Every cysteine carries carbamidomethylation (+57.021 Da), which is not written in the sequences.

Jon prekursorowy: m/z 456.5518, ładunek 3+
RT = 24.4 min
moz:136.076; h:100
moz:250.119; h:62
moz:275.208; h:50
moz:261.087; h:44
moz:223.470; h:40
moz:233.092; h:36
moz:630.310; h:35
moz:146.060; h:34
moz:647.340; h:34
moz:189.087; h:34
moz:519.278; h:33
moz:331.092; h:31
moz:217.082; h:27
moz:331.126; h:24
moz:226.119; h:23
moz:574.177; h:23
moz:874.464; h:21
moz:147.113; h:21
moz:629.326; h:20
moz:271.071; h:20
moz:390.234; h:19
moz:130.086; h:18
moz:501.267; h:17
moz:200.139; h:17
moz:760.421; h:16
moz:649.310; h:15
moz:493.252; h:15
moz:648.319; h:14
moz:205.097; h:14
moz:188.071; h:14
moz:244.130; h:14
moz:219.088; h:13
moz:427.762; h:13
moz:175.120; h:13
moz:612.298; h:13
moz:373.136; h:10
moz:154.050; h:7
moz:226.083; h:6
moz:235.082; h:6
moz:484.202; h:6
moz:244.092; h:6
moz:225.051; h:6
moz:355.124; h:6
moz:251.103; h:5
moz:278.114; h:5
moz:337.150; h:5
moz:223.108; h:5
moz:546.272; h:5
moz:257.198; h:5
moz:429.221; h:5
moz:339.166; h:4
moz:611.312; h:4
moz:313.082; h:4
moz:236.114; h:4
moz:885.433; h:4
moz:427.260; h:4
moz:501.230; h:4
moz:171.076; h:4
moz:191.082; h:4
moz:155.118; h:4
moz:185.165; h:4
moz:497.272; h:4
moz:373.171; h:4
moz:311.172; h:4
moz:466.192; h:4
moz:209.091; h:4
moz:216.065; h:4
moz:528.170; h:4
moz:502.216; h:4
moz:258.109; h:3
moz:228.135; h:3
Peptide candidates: {"NYSENIQEDKK": "almost certain"}
PTMs: none
Calculated mass: 1366.6365 Da
Precursor error: -2.1 ppm
Explained intensity: 66%
Bond coverage: 8 of 10
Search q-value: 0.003
Precursor neutral mass: 1366.634 Da
Residues the ladder does not order: N1-Y2, S3-E4
Interpreted peaks: 130.09 = y1-NH3 | 136.08 = Imm-Y | 147.11 = y1 | 189.09 = int SE-CO | 200.14 = int NI-CO | 217.08 = int SE | 223.11 = int YS-CO | 226.08 = int EN-H2O | 228.14 = int NI | 233.09 = int YS-H2O | 244.09 = int EN | 244.13 = int DK | 250.12 = a2 | 251.10 = int YS | 257.20 = y2-H2O | 258.11 = int QE | 261.09 = b2-NH3 | 275.21 = y2 | 278.11 = b2 | 331.13 = int SEN | 337.15 = a3 | 355.12 = int QED-H2O | 373.14 = int QED | 373.17 = int EDK | 390.23 = y3 | 429.22 = y7-NH3++ | 493.25 = y8-H2O++ | 501.23 = int QEDK | 501.27 = y4-H2O | 519.28 = y4 | 629.33 = y5-H2O | 630.31 = y5-NH3 | 647.34 = y5 | 760.42 = y6 | 874.46 = y7

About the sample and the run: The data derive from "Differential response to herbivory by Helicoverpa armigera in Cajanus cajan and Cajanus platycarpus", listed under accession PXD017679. Sample organism: Cajanus cajan. Sample details: material: leaf. Enzyme: trypsin. Note that the instrument was Q Exactive HF.